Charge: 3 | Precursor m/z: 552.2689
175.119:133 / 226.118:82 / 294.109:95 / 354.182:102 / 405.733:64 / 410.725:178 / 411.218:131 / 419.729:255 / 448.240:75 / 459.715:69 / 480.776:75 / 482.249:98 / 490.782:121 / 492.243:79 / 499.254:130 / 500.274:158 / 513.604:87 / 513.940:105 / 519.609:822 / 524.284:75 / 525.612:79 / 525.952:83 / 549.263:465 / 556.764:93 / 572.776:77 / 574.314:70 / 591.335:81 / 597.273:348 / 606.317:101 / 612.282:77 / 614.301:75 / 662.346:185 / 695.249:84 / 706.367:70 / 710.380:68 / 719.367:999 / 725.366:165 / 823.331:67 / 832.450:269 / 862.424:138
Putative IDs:
1. RGQS[Phospho]ADKLGLGTSER, probability 0.99
Modifications: phosphorylation on S4
Calculated monoisotopic mass: 1653.7836 Da
Backbone bonds with an ion: 7 of 14
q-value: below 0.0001
Protein: Microtubule-associated serine/threonine-protein kinase 3 (Mast3, Q3U214)
Protein positions: 1234-1248
Organism: Mus musculus
Observed mass: 1653.785 Da
Stretches of unproven order: R1-D6, T12-E14
Peak assignments:
m/z 719.367: y7
m/z 519.609: p-H3PO4³⁺
m/z 549.263: y5
m/z 597.273: b6-H3PO4
m/z 832.450: y8
m/z 419.729: b8-H3PO4²⁺
m/z 662.346: y6
m/z 725.366: b7-H3PO4
m/z 175.119: y1
m/z 482.249: b5-H3PO4
m/z 695.249: b6
m/z 492.243: y4
m/z 480.776: y9²⁺
m/z 448.240: b9-H3PO4²⁺
m/z 459.715: b8-H2O²⁺

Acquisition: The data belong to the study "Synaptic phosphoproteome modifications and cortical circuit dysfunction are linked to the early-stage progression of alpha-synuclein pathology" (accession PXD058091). Species: Mus musculus. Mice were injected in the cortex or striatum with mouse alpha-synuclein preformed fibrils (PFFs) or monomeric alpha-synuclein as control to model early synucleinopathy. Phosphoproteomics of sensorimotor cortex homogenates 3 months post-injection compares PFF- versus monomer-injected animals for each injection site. Sample details: strain: C57; material: sensorimotor cortex homogenate; treatment: alpha-synuclein preformed fibrils; time: 3 months post-injection; extract: phosphopeptide enrichment (PolyMAC). The proteins were cleaved with trypsin. The spectra come from Orbitrap Fusion Lumos, and fragmentation was by HCD.